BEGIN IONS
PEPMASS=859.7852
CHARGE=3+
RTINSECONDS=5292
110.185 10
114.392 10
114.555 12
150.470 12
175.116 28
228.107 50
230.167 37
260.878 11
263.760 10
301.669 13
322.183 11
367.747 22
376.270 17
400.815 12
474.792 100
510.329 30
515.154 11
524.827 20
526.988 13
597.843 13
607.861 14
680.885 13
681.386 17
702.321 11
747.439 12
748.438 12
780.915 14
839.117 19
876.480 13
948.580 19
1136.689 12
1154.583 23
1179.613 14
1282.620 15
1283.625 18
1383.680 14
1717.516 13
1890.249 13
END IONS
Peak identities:
474.792: b4++
230.167: whole tag
175.116: y1
367.747: b2++
948.580: b4
1283.625: y10 isotope
1282.620: y10
1383.680: y11
597.843: b6++
876.480: y7
747.439: y6
322.183: y2
Match: (tmt)-K(tmt)FVDVM(ox)TEYNEAQILFR (prob. 99%)
Mods: a TMT 6/10/11-plex tag on the N-terminus, a TMT 6/10/11-plex tag on K1 and oxidation on M6
Monoisotopic mass: 2576.3714 Da
Precursor mass error: -14.6 ppm
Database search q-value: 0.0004
Observed mass: 2576.334 Da
Stretches of unproven order: K1-F2, V3-D4, V5-M6, E8-N10, A12-L15

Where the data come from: The sample comes from Mus musculus. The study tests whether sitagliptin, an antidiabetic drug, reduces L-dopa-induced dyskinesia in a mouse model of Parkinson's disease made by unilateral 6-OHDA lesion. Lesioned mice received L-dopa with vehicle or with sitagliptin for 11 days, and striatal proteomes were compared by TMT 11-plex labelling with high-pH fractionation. Conditions of this sample: run type: fraction series; material: striatum; mixed conditions: vehicle + L-dopa and sitagliptin + L-dopa; fraction: fraction 11. The proteins were cleaved with trypsin. Spectra were acquired by HCD fragmentation; the instrument was Orbitrap Exploris 240.